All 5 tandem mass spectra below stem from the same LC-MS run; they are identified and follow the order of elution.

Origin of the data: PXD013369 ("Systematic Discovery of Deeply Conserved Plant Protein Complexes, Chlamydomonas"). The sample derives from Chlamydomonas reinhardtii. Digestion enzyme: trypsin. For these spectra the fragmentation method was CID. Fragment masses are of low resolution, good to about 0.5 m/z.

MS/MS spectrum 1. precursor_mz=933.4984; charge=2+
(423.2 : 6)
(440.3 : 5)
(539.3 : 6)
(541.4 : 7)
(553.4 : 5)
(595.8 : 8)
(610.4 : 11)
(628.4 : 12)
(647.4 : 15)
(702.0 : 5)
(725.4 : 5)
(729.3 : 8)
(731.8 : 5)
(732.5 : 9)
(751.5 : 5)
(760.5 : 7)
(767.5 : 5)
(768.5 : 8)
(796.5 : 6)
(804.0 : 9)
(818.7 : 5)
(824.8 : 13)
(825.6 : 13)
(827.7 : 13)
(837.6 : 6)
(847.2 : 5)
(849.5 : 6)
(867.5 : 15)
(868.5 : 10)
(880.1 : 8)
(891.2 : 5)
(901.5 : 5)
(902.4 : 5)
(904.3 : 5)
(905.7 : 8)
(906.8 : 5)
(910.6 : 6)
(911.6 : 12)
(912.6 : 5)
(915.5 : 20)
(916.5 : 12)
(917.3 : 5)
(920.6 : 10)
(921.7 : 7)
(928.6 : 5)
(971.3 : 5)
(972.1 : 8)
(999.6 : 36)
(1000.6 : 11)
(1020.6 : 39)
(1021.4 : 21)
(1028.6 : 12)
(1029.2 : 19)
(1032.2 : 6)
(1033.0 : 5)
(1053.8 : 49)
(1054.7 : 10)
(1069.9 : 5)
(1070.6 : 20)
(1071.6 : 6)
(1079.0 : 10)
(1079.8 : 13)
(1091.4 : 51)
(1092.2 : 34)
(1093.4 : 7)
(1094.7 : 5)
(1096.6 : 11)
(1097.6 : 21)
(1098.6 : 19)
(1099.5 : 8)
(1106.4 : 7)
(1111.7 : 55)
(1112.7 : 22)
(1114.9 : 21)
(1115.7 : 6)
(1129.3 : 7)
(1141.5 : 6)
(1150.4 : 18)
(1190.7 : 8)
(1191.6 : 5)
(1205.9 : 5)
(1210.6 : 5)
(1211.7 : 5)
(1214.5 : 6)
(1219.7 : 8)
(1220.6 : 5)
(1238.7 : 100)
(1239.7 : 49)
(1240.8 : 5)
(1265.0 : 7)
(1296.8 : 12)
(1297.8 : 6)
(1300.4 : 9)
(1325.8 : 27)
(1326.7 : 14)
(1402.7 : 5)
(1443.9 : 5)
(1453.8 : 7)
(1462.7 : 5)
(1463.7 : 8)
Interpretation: LVAEGASPAAAPAIGAALC[Carbamidomethyl]R
Confidence: firm, 99%
Formula: C80H136N24O25S
Protein match: THO complex subunit 2 (CHLRE_12g507700v5, A0A2K3D2S9)
Position in protein: 407-426
Peak labels: b6 = 541.4, b7-18 = 610.4, b7 = 628.4, y6 = 647.4, b8 = 725.4, y7 = 760.5, a9 = 768.5, b9 = 796.5, y18^2 = 827.7, b10-18 = 849.5, b10 = 867.5, b10 isotope = 868.5, y9-17 = 911.6, y9-17 isotope = 912.6, y9 = 928.6, y10 = 999.6, y10 isotope = 1000.6, y11 = 1070.6, y11 isotope = 1071.6, b14 = 1219.7, b14 isotope = 1220.6, y13 = 1238.7, y13 isotope = 1239.7, y14 = 1325.8, y14 isotope = 1326.7, y16 = 1453.8

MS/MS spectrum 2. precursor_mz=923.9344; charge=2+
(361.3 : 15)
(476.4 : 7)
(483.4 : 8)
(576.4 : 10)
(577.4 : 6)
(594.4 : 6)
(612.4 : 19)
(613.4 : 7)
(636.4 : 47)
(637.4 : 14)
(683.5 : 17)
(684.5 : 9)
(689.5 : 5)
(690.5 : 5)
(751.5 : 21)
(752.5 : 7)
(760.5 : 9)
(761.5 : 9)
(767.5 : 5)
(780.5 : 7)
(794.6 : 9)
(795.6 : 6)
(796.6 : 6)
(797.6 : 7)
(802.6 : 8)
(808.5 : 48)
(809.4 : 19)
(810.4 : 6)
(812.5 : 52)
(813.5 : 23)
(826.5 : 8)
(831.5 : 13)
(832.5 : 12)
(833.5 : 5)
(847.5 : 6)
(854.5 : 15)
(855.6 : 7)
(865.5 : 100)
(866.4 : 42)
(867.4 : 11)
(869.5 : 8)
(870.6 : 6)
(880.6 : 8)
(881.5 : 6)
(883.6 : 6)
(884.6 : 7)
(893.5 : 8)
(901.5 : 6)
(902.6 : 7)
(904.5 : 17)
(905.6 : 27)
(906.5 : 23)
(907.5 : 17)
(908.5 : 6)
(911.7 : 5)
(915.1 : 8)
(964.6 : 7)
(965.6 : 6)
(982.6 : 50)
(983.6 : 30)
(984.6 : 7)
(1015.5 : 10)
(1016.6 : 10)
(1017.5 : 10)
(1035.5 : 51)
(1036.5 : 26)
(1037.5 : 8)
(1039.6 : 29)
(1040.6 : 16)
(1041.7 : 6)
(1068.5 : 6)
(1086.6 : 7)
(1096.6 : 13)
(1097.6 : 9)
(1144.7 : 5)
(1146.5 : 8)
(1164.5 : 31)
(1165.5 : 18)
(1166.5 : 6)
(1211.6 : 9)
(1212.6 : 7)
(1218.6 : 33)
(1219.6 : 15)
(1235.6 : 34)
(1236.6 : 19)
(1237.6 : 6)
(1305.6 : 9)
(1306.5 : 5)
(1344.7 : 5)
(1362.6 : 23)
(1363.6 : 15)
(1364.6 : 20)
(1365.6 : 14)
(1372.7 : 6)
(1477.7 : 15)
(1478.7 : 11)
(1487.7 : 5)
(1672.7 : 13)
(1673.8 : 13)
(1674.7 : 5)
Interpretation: GAAAVLEAELGGGDC[Carbamidomethyl]DSVR
Confidence: firm, 99%
Formula: C74H123N23O30S
Protein match: ATP-dependent Clp protease ATP-binding subunit CLPT3, chloroplastic (CLPT3, A8ID95)
Position in protein: 91-109
Peak labels: y3 = 361.3, y4 = 476.4, b6 = 483.4, b7-18 = 594.4, b7 = 612.4, b7 isotope = 613.4, y5 = 636.4, y5 isotope = 637.4, b8 = 683.5, b8 isotope = 684.5, y6 = 751.5, y6 isotope = 752.5, b9-18 = 794.6, b9-18 isotope = 795.6, y7 = 808.5, y7 isotope = 809.4, b9 = 812.5, b9 isotope = 813.5, y8-18 = 847.5, y8 = 865.5, y8 isotope = 866.4, y9-18 = 904.5, precursor-18^2 = 915.1, b11-18 = 964.6, b11 = 982.6, b11 isotope = 983.6, y10 = 1035.5, y10 isotope = 1036.5, b12 = 1039.6, b12 isotope = 1040.6, b13 = 1096.6, b13 isotope = 1097.6, y11 = 1164.5, y11 isotope = 1165.5, b14 = 1211.6, b14 isotope = 1212.6, y12-17 = 1218.6, y12-17 isotope = 1219.6, y12 = 1235.6, y12 isotope = 1236.6, y13 = 1364.6, y13 isotope = 1365.6, y14 = 1477.7, y14 isotope = 1478.7, b18 = 1672.7, b18 isotope = 1673.8

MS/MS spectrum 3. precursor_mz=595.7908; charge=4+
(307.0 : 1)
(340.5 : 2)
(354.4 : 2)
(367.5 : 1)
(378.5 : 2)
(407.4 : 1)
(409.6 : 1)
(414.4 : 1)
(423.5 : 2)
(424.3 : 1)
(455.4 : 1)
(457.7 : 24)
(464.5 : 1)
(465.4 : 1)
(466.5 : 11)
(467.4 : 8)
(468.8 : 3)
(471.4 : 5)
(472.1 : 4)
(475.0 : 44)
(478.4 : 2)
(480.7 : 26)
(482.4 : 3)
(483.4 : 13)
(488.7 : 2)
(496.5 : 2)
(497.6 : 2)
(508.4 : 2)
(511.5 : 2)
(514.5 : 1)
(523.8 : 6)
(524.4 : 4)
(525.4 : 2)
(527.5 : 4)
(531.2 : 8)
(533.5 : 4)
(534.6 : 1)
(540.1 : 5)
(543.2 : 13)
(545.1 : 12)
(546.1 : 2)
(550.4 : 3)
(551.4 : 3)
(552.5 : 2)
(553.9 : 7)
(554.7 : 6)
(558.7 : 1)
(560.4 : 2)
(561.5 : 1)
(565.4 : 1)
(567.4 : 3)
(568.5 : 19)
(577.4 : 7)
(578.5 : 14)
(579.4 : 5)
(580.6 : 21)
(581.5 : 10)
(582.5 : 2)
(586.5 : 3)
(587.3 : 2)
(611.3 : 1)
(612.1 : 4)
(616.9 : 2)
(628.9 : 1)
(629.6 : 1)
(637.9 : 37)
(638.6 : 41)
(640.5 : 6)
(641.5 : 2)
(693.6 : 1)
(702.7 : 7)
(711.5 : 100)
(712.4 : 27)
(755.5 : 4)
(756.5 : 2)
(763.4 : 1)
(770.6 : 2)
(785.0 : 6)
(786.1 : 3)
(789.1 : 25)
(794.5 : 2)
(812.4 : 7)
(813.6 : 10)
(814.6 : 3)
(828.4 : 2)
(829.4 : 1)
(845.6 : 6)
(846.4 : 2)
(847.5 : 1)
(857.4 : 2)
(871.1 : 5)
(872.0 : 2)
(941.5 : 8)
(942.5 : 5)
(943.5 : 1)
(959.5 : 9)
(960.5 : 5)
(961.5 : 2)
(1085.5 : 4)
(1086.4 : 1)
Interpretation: LHYLLDGFFDAEGHMTPAFAK
Confidence: firm, 99%
Formula: C112H158N26O30S
Protein match: AB hydrolase-1 domain-containing protein (CHLRE_03g193700v5, A0A2K3DYK2)
Position in protein: 304-324
Peak labels: y13^3 = 475.0, b8^2 or y9^2 = 480.7, b4 = 527.5, y10^2 = 545.1, y11^2 = 580.6, y12^2 = 637.9, b5 = 640.5, b5 isotope = 641.5, y13^2 or b12^2 = 711.5, b6 = 755.5, b6 isotope = 756.5, y14^2 = 785.0, b7 = 812.4, y15^2 = 813.6, y16^2 = 871.1, y9 or b8 = 959.5

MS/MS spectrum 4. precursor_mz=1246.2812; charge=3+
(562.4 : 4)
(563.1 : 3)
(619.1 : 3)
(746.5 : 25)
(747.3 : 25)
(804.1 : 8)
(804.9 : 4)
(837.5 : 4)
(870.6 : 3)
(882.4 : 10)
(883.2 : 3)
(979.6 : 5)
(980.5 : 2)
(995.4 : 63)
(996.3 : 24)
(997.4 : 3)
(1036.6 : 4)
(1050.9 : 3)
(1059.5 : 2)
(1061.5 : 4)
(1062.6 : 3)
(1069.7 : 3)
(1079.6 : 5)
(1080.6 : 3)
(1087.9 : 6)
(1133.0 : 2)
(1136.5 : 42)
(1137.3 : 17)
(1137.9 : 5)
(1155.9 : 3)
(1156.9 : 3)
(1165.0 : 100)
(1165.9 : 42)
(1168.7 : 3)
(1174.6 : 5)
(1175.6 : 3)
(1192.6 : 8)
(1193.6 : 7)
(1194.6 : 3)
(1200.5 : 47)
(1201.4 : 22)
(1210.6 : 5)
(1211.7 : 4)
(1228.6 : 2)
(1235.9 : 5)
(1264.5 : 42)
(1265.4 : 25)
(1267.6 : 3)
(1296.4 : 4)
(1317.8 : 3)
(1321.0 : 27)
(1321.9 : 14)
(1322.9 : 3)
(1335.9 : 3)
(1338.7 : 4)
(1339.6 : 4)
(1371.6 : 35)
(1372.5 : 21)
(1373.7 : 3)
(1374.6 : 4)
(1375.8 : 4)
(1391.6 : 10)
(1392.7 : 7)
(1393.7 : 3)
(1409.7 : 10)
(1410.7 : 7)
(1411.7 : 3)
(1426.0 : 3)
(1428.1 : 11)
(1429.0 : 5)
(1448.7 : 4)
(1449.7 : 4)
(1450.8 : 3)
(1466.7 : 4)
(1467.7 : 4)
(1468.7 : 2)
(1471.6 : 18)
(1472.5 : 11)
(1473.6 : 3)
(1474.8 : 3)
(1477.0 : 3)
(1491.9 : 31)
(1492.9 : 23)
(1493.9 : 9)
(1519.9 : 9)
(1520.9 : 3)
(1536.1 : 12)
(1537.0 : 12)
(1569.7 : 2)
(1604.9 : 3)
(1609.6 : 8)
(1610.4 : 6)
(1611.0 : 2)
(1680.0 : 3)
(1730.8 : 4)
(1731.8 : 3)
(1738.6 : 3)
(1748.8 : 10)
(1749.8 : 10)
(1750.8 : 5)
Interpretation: MMEQFESLTLGAAGPGQPEGVDPASLPRPVGEALER
Confidence: firm, 99%
Formula: C161H258N44O54S2
Protein match: COP-II coat subunit (CHLRE_02g091150v5, A0A2K3E191)
Position in protein: 272-307
Peak labels: y14^2 = 746.5, y15^2 = 804.1, y8 = 870.6, y17^2 = 882.4, y19^2 = 995.4, y22^2 = 1136.5, y23^2 = 1165.0, b10-18 = 1192.6, y24^2 = 1200.5, b10 = 1210.6, b10 isotope = 1211.7, y26^2 = 1264.5, b11 = 1267.6, y27^2 = 1321.0, b12 = 1338.7, b12 isotope = 1339.6, y28^2 = 1371.6, b13-18 = 1391.6, b13 = 1409.7, b13 isotope = 1410.7, y29^2 = 1428.1, b14-18 = 1448.7, b14 = 1466.7, b14 isotope = 1467.7, y30^2 = 1471.6, y14 = 1491.9, y14 isotope = 1492.9, y31^2 = 1536.1, y32^2 = 1609.6, b17-18 = 1730.8, b17 = 1748.8, b17 isotope = 1749.8

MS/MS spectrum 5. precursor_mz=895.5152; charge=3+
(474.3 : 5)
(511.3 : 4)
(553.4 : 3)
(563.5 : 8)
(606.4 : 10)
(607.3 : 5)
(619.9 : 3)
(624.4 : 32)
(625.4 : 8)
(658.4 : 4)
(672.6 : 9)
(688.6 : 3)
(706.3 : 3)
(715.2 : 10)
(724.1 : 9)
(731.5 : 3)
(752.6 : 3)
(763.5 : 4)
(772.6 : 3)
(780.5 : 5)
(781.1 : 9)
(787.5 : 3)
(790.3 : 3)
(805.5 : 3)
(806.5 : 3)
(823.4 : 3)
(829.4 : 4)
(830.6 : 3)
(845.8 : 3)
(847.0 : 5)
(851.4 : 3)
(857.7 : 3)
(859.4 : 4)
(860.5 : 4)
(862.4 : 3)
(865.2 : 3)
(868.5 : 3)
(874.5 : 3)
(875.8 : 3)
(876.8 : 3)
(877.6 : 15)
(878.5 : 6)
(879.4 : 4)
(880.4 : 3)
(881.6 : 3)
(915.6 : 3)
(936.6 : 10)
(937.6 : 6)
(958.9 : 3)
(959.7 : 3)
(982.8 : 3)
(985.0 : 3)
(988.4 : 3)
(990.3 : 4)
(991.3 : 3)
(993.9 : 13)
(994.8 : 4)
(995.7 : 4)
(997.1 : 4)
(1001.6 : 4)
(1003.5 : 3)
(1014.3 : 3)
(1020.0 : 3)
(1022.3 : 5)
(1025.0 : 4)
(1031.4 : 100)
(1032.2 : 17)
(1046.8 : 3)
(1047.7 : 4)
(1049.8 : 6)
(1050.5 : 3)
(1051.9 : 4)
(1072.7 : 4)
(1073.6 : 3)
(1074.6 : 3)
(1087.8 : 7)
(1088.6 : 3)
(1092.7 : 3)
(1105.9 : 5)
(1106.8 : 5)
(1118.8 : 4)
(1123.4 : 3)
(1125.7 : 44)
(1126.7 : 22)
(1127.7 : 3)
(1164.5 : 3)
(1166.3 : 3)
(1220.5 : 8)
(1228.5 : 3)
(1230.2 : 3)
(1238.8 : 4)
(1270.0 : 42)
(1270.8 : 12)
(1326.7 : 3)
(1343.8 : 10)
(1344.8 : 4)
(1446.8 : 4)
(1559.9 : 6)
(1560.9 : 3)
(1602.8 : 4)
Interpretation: AASPLALPPQNTLTALPLEQALDLVK
Confidence: good, 90%
Formula: C122H206N30O37
Protein match: Proteasome subunit beta (CHLRE_26g756797v5, A0A2K3CN11)
Position in protein: 184-209
Peak labels: y4 = 474.3, b6 = 511.3, y10^2 = 563.5, b7-18 = 606.4, b7-18 isotope = 607.3, b7 = 624.4, b7 isotope = 625.4, y6 = 658.4, b15-18^2 = 715.2, b15^2 = 724.1, y8 = 915.6, y19^2 = 1031.4, y20^2 = 1087.8, y10 = 1125.7, y10 isotope = 1126.7, b24^2 = 1220.5, y11 = 1238.8, b25^2 = 1270.0, b15 = 1446.8, b16 = 1559.9, b16 isotope = 1560.9